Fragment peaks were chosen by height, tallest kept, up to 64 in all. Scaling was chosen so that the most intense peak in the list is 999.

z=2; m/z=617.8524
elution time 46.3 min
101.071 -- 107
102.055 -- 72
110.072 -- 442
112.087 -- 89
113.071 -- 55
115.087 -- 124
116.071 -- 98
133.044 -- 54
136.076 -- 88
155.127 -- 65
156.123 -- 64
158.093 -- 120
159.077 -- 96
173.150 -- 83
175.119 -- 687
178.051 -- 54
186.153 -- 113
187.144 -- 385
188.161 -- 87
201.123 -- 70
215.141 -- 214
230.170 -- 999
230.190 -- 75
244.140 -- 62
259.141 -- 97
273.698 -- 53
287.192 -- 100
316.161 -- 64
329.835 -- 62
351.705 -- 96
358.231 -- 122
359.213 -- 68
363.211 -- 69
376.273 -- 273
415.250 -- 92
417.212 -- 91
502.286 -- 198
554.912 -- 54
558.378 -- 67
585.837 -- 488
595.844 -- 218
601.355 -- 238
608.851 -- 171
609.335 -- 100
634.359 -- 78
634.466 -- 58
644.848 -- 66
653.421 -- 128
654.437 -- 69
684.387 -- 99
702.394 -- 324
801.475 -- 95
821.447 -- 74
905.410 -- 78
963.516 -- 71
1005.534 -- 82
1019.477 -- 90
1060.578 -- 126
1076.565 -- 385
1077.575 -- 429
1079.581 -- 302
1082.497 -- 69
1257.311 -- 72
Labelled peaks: imm Q (101.071); imm R-NH3 (112.087); y1-NH3 (158.093); y1 (175.119); whole tag (230.170); y2-NH3 (259.141); b1 (287.192); y3-NH3 (316.161); b2 (415.250); y4-NH3 (417.212); b3 (502.286); b4 (601.355); parent-H2O 2+ (608.851); parent-NH3 2+ (609.335); y6 (634.359); b5-H2O (684.387); b5 (702.394); b6 (801.475); b9 (1060.578)
Possible peptides: {"(+229.16)-GQSVTVTGTR": "99%"}
PTMs: a TMT 6/10/11-plex tag on the N-terminus
Chemical formula: C48[13C]4H92N15[15N]O18
Theoretical neutral mass: 1233.6880 Da
Precursor error: +1.8 ppm
Explained intensity: 40%
Observed mass: 1233.690 Da

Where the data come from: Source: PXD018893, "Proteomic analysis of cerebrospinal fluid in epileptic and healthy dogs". Sampled organism(s): Canis lupus familiaris. Proteins were digested with trypsin. The data come from Q Exactive Plus.